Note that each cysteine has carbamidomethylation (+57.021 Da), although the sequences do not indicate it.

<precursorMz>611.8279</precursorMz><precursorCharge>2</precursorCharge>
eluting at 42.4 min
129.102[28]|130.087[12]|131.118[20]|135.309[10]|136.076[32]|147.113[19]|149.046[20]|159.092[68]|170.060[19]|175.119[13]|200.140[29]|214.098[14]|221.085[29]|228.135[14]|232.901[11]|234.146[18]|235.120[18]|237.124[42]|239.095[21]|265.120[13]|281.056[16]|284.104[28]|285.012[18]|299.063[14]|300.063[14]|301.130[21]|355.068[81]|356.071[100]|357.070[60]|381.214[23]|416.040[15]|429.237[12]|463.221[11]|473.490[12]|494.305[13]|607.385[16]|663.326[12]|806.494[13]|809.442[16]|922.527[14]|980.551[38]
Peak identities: 147.113 y1 +K; 234.146 y2 +S; 381.214 y3 +F; 494.305 y4 +L; 607.385 y5 +I; 809.442 y7 +SD; 922.527 y8 +I; 301.130 b2 +WN; 129.102 y1-H2O; 130.087 y1-NH3; 284.104 b2-NH3; 429.237 int(ISDI); 159.092 Imm-W
Call: WNISDILFSK
P(correct): 0.99
Other candidates: none
Modifications: none
Calculated mass: 1221.6394 Da
Mass error: +1.5 ppm
Backbone bonds with an ion: 7 of 9
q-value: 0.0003
Measured neutral mass: 1221.641 Da

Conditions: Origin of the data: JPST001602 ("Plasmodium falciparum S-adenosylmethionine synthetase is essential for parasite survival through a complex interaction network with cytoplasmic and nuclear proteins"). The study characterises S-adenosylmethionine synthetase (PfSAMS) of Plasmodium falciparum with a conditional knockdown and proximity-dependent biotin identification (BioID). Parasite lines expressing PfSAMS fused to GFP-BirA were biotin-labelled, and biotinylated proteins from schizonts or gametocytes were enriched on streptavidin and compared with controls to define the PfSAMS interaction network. Experimental condition: organism: Plasmodium falciparum; strain: NF54; extract: streptavidin pull-down of biotinylated proteins; method: nanoLC-MS/MS Orbitrap Exploris 480 DDA positive mode. Digestion protease: trypsin. Fragmentation was carried out by HCD.